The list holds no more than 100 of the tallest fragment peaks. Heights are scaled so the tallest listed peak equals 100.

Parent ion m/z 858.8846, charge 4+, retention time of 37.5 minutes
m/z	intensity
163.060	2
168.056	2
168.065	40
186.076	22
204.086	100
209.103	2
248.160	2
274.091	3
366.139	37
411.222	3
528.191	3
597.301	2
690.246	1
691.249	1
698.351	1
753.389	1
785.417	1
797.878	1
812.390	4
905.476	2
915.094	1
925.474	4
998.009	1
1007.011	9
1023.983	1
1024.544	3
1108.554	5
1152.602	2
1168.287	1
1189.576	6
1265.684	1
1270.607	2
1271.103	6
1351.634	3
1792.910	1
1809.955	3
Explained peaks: 248.160 y2 | 411.222 y3 | 597.301 y4 | 698.351 y5 | 812.390 y6 | 925.474 y7 | 1024.544 y8 | 1152.602 y9 | 1265.684 y10 | 168.065 HexNAc-2H2O oxonium | 186.076 HexNAc-H2O oxonium | 204.086 HexNAc oxonium | 366.139 HexHexNAc oxonium | 528.191 Hex2HexNAc oxonium | 905.476 Y0^2 | 1007.011 Y1^2 | 1108.554 Y2^2 | 1189.576 Y3^2 | 1270.607 Y4^2 | 1351.634 Y5^2 | 1271.103 Y4^2 13C
Hits: {"LN(HexNAc4Hex5)DTTLQVLNTWYTK": "90%"}
Molecular formula: C144H230N24O71
Calculated monoisotopic mass: 3431.5125 Da
Precursor error: -0.9 ppm
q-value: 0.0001
Measured neutral mass: 3431.509 Da

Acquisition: Proteins were digested with trypsin. The data were collected using HCD fragmentation.